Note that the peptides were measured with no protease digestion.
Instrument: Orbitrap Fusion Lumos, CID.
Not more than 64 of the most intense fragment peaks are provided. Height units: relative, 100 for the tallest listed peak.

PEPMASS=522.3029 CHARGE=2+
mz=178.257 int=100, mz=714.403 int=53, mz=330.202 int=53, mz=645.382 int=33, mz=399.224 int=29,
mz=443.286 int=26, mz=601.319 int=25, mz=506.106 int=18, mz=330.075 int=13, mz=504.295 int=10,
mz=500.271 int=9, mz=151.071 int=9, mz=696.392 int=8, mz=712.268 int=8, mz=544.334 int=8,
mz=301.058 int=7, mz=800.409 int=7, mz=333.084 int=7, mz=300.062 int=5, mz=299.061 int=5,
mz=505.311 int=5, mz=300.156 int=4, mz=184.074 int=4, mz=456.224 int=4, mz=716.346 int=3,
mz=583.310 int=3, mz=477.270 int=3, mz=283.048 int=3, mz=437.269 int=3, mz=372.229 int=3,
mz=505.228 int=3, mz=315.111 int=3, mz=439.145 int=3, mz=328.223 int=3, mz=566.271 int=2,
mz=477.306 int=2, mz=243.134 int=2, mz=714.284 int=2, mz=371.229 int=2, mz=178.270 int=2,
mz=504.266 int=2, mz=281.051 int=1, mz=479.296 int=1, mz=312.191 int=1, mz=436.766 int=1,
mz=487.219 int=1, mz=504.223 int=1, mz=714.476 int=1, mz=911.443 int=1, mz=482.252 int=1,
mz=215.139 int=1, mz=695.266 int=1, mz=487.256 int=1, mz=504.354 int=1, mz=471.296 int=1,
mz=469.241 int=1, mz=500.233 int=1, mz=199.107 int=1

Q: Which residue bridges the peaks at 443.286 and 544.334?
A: The residue matching the gap of 101.048 is threonine (T), residue mass 101.048.

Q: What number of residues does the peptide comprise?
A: Residues: 10.

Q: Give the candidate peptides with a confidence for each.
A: GEIVTTIPTI
Estimated confidence: high, 99%
Competing matches: none close

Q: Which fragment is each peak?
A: b7 = 714.40; y3 = 330.20; y6 = 645.38; b4 = 399.22; y4 = 443.29; b6 = 601.32; b5 = 500.27; b7-H2O = 696.39; y5 = 544.33; b3 = 300.16; b6-H2O = 583.31; internal EI = 243.13; a4 = 371.23; y3-H2O = 312.19; y2-H2O = 215.14; internal PT = 199.11

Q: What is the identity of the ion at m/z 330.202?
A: m/z 330.202 is y3: the last 3 residues (PTI), charge 1+.

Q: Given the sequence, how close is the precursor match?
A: Theoretical m/z = 522.3028, thus error = +0.2 ppm.

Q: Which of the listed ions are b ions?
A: b3, b4, b5, b6 and b7.